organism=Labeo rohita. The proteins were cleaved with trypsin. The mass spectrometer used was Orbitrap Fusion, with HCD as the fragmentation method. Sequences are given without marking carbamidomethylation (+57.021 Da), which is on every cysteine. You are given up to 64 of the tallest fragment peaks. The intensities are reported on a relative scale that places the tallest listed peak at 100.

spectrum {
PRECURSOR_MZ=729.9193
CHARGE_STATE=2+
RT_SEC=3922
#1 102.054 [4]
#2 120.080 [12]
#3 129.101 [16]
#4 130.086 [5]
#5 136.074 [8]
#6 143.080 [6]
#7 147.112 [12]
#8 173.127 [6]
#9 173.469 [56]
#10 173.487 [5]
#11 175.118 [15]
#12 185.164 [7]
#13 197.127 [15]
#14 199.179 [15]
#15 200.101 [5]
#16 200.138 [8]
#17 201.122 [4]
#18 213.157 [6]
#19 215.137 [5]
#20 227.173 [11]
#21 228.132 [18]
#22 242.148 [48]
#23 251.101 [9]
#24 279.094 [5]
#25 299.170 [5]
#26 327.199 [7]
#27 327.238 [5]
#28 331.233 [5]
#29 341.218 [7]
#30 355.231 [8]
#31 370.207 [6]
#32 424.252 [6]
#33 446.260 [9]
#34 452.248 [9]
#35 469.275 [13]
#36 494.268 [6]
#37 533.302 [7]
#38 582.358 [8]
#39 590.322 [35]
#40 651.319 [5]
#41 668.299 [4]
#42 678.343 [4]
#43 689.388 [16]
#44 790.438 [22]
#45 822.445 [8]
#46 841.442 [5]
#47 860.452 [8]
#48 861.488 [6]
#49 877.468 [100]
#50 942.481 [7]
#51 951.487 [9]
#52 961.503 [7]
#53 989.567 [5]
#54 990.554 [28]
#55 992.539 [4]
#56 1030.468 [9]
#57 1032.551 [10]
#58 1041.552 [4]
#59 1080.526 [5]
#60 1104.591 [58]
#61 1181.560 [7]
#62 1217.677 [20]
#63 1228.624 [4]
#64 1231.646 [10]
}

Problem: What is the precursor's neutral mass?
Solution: The neutral mass is 1457.824 Da, from (m/z − 1.00728) × 2.

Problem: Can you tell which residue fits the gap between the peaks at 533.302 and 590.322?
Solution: gap=57.020; residue=glycine (G); residue mass=57.021

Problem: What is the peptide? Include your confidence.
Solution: AAVINISTVGGSITR, 99%

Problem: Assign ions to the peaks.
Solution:
| m/z | ion |
|---|---|
| 143.080 | b2 |
| 173.127 | internal IS-CO |
| 175.118 | y1 |
| 185.164 | internal VI-CO |
| 197.127 | internal IT-H2O |
| 200.138 | internal IN-CO |
| 201.122 | internal IS |
| 213.157 | internal VI |
| 215.137 | internal IT |
| 228.132 | internal IN |
| 242.148 | b3 |
| 327.199 | internal VIN |
| 327.238 | a4 |
| 341.218 | internal INI |
| 355.231 | b4 |
| 452.248 | b5-NH3 |
| 469.275 | b5 |
| 533.302 | y5 |
| 582.358 | b6 |
| 590.322 | y6 |
| 689.388 | y7 |
| 790.438 | y8 |
| 877.468 | y9 |
| 990.554 | y10 |
| 1104.591 | y11 |
| 1217.677 | y12 |